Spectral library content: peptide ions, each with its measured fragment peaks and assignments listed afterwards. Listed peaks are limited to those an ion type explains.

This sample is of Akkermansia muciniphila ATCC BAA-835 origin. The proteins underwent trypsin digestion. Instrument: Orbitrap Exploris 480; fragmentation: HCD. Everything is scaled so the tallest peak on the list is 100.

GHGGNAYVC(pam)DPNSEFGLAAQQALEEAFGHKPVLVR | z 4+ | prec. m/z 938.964
120.0806 | 15.2 = imm. F
136.0755 | 20.0 = imm. Y
175.1190 | 18.3 = y_1
195.0885 | 7.8 = b_2
200.1029 | 6.1 = internal AQ
212.1030 | 20.3 = internal PN
281.1232 | 5.7 = internal PNS-H2O
290.0806 | 18.2 = internal C(pam)D
299.1355 | 12.5 = internal PNS
389.1475 | 8.7 = internal VC(pam)D
423.1727 | 5.5 = b_5
428.1773 | 11.1 = internal PNSE
494.2100 | 25.8 = b_6
583.3943 | 48.3 = y_5
626.8663 | 6.7 = y_11 2+
640.2523 | 5.1 = b_7-NH3
657.2736 | 46.8 = b_7
663.7696 | 5.1 = b_13-NH3 2+
672.2703 | 9.0 = b_13 2+
691.3907 | 6.3 = y_12 2+
711.4847 | 15.2 = y_6
727.7911 | 7.0 = b_14-H2O 2+
736.7992 | 10.8 = b_14 2+
738.3291 | 5.1 = b_8-H2O
739.3179 | 7.0 = b_8-NH3
747.9264 | 15.9 = y_13 2+
756.3419 | 67.4 = b_8
761.0822 | 5.3 = y_21 3+
783.4441 | 27.9 = y_14 2+
810.3409 | 5.3 = b_15 2+
830.3238 | 6.3 = b_16-NH3 2+
838.8311 | 8.7 = b_16 2+
838.9746 | 7.2 = y_15-NH3 2+
847.4757 | 32.2 = y_15 2+
895.3798 | 9.2 = b_17 2+
902.4811 | 6.0 = y_16-H2O 2+
902.9929 | 20.9 = y_16-NH3 2+
903.4860 | 36.4 = y_25 3+
905.5756 | 17.3 = y_8
911.5045 | 43.6 = y_16 2+
922.4003 | 6.0 = b_18-NH3 2+
930.3888 | 24.8 = b_9
947.0220 | 89.7 = y_17 2+
974.0399 | 7.9 = y_18-NH3 2+
982.5401 | 100.0 = y_18 2+
1039.0825 | 26.8 = y_19 2+
1045.4154 | 68.8 = b_10
1052.6470 | 10.8 = y_9
1067.6014 | 92.2 = y_20 2+
1123.6855 | 11.6 = y_10
1132.6117 | 5.4 = y_21-NH3 2+
1141.1313 | 74.4 = y_21 2+
1205.6495 | 17.1 = y_22 2+
1240.6392 | 6.2 = y_23-NH3 2+
1249.1719 | 17.3 = y_23 2+
1249.6633 | 29.7 = y_23 2+ 13C
1252.7227 | 12.0 = y_11
1256.5099 | 8.7 = b_12
1306.1996 | 5.9 = y_24 2+
1346.2042 | 6.8 = y_25-NH3 2+
1354.7125 | 19.4 = y_25 2+
1381.7455 | 14.0 = y_12
1412.2361 | 6.0 = y_26 2+
1472.5991 | 8.5 = b_14
1494.8585 | 6.2 = y_13
1565.9042 | 6.1 = y_14
Match confidence: 0.90

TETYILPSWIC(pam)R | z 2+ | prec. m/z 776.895
136.0754 | 4.6 = imm. Y
159.0917 | 1.5 = imm. W
175.1188 | 7.5 = y_1
183.1484 | 3.5 = internal LP-CO
185.0918 | 1.9 = internal PS
203.1025 | 9.0 = a_2
211.1441 | 1.7 = internal LP
213.0865 | 1.7 = b_2-H2O
231.0973 | 18.1 = b_2
237.1234 | 5.8 = internal TY-CO
249.1588 | 2.0 = internal YI-CO
265.1183 | 10.1 = internal TY
277.1548 | 2.5 = internal YI
314.1344 | 15.8 = b_3-H2O
332.1447 | 15.7 = b_3
349.1681 | 2.4 = y_2
378.2020 | 7.9 = internal TYI
416.7099 | 2.6 = y_6 2+
445.2239 | 1.9 = y_3-NH3
462.2459 | 2.3 = y_3
467.2125 | 4.0 = a_4
477.1974 | 14.3 = b_4-H2O
484.2545 | 1.7 = internal LPSW
495.2074 | 8.5 = b_4
580.2990 | 4.4 = a_5
590.2802 | 8.2 = b_5-H2O
608.2922 | 5.9 = b_5
648.3347 | 2.3 = y_4
703.3663 | 3.4 = b_6-H2O
735.3621 | 3.4 = y_5
815.3902 | 3.5 = y_6-NH3
832.4131 | 100.0 = y_6
945.4980 | 42.7 = y_7
1058.5802 | 19.9 = y_8
1221.6464 | 8.4 = y_9
1322.6931 | 6.8 = y_10
1323.6942 | 7.2 = y_10 13C
Match confidence: 0.90

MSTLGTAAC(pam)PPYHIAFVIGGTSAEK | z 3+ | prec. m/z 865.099
104.0527 | 11.4 = imm. M
110.0711 | 6.8 = imm. H
120.0815 | 4.2 = imm. F
129.1022 | 13.3 = y_1-H2O
136.0765 | 4.7 = imm. Y
147.1129 | 5.1 = y_1
187.1437 | 12.2 = internal TL-CO
191.0850 | 6.9 = a_2
197.1292 | 2.8 = internal TL-H2O
201.0695 | 5.9 = b_2-H2O
215.1394 | 5.2 = internal TL
219.0790 | 6.8 = b_2
258.1464 | 3.0 = y_2-H2O
272.1631 | 3.1 = internal TLG
302.1167 | 42.3 = b_3-H2O
320.1275 | 15.6 = b_3
347.1955 | 3.1 = y_3
358.1786 | 4.5 = internal PPY
359.1909 | 2.7 = internal STLG
415.2000 | 6.0 = b_4-H2O
434.2240 | 6.0 = y_4
592.2947 | 5.3 = y_6
608.3207 | 4.2 = internal PPYHI
644.3137 | 4.1 = b_7-H2O
649.3134 | 18.6 = y_7
679.3593 | 4.2 = internal PPYHIA
762.3995 | 12.0 = y_8
786.4157 | 4.4 = y_15-H2O 2+
795.4241 | 5.6 = y_15 2+
843.9467 | 100.0 = y_16 2+
861.4713 | 8.0 = y_9
922.4741 | 4.3 = y_17-NH3 2+
930.9669 | 21.0 = y_17 2+
966.4850 | 16.6 = y_18 2+
1002.0069 | 18.4 = y_19 2+
1008.5432 | 10.0 = y_10
1052.5341 | 14.4 = y_20 2+
1072.0391 | 10.3 = y_21-H2O 2+
1079.5712 | 19.3 = y_11
1081.0479 | 39.5 = y_21 2+
1137.5907 | 7.8 = y_22 2+
1192.6536 | 8.9 = y_12
1329.7260 | 7.0 = y_13
1589.8617 | 5.9 = y_15
1686.8890 | 13.4 = y_16
1687.8817 | 15.4 = y_16 13C
Match confidence: 0.90

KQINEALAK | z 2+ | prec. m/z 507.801
101.0712 | 4.5 = imm. Q
101.1075 | 2.6 = a_1
129.1022 | 45.8 = y_1-H2O
130.0862 | 7.8 = y_1-NH3
147.1126 | 15.6 = y_1
200.1393 | 100.0 = y_2-H2O
218.1498 | 11.1 = y_2
239.1499 | 5.2 = b_2-H2O
240.1323 | 7.7 = b_2-NH3
257.1621 | 2.5 = b_2
315.1304 | 4.7 = internal NEA
331.2345 | 3.4 = y_3
342.6881 | 2.7 = b_6 2+
370.2451 | 2.8 = b_3
402.2724 | 5.3 = y_4
428.2123 | 5.4 = internal INEA
434.7462 | 3.4 = b_8 2+
499.2901 | 17.7 = p-NH3 2+
531.3143 | 2.6 = y_5
613.3320 | 7.7 = b_5
645.3578 | 13.4 = y_6
667.3403 | 3.1 = b_6-NH3
684.3696 | 9.9 = b_6
758.4401 | 29.0 = y_7
780.4242 | 2.8 = b_7-NH3
797.4479 | 8.0 = b_7
868.4887 | 7.3 = b_8
869.4791 | 11.9 = y_8-NH3
886.4974 | 23.3 = y_8
Match confidence: 0.99

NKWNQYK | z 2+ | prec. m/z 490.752
101.0710 | 9.7 = imm. Q
129.1022 | 100.0 = y_1-H2O
130.0863 | 13.1 = y_1-NH3
136.0756 | 25.0 = imm. Y
147.1127 | 24.9 = y_1
225.1349 | 5.4 = b_2-H2O
226.1182 | 23.7 = b_2-NH3
243.1444 | 9.9 = b_2
310.1765 | 14.6 = y_2
420.2227 | 5.3 = y_3-H2O
421.2096 | 7.1 = y_3-NH3
429.1873 | 7.6 = internal WNQ
433.7300 | 26.6 = y_6 2+
438.2337 | 6.8 = y_3
482.2380 | 32.4 = p-NH3 2+
552.2773 | 32.3 = y_4
721.3326 | 10.1 = y_5-NH3
738.3568 | 96.1 = y_5
866.4478 | 6.6 = y_6
Match confidence: 0.99